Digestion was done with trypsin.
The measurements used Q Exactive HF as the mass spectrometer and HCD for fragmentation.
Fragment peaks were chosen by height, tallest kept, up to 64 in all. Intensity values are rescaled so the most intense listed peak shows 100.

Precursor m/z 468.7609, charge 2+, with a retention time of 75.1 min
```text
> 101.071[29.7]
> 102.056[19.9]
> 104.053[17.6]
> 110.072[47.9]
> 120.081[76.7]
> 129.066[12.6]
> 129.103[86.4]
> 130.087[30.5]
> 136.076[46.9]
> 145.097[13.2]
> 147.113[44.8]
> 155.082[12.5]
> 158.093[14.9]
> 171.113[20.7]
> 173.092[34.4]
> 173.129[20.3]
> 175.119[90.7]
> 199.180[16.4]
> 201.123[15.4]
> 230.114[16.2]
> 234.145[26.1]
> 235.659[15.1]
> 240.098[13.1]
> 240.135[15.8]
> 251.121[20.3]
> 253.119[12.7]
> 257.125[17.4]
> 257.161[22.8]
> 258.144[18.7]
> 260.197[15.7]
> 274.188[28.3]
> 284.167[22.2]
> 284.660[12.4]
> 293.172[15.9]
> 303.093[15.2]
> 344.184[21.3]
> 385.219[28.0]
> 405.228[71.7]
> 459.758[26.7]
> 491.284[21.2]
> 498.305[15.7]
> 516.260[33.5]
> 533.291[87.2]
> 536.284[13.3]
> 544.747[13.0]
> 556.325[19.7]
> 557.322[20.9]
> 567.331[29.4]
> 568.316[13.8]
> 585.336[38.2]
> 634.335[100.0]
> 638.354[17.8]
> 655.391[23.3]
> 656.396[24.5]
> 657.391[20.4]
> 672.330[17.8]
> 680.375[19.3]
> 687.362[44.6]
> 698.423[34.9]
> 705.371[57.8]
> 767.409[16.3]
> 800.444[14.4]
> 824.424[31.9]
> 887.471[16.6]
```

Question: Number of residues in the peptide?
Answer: It has 9 residues.

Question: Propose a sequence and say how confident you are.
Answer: QGLFASVSK
How sure: confident, 99%

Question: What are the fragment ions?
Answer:
- 147.11: y1 +K
- 234.15: y2 +S
- 491.28: y5 +ASV
- 638.35: y6 +F
- 129.10: y1-H2O
- 130.09: y1-NH3
- 101.07: a1
- 158.09: a2
- 459.76: precursor-H2O^2
- 120.08: imm F
Probably mixed in: KQQISLATQMVR (3+, m/z 468.27): y1 175.12, b2 257.16, y2 274.19, b3 385.22, y3 405.23, b4 498.31, b5 585.34, y5 634.34, b6 698.42, y6 705.37